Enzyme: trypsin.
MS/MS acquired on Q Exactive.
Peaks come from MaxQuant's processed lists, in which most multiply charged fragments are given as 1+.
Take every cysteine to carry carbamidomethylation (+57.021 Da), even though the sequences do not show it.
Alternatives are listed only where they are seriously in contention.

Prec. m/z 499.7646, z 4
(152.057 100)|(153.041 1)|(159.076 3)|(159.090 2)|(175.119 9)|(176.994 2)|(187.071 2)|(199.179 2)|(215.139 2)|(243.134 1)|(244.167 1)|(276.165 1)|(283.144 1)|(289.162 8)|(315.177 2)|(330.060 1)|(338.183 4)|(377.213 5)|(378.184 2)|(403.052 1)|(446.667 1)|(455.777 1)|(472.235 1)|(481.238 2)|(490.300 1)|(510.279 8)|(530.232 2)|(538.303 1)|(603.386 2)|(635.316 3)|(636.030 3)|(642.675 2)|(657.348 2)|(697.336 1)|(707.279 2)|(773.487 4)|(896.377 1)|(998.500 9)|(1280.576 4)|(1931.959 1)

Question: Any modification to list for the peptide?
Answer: No, none to report.

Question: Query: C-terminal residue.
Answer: The residue is arginine (R).

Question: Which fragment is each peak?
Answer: y1 at 175.119, b5 at 510.279, y3 at 377.213, b12 at 1280.576, y7 at 773.487, y5 at 603.386, b6 at 657.348, b13^2 at 697.336, y4 at 490.300, y2 at 276.165, y8^2 at 455.777

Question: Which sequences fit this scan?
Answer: AGRPQFENEGHGIIITTR (0.99)

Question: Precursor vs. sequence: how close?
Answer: Theoretical m/z 499.7644; mass error +0.3 ppm.

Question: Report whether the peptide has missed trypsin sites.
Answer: No.

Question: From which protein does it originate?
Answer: Activating signal cointegrator 1 complex subunit 3 (CELE_Y54E2A.4, Q9XWI1), residues 693 to 710.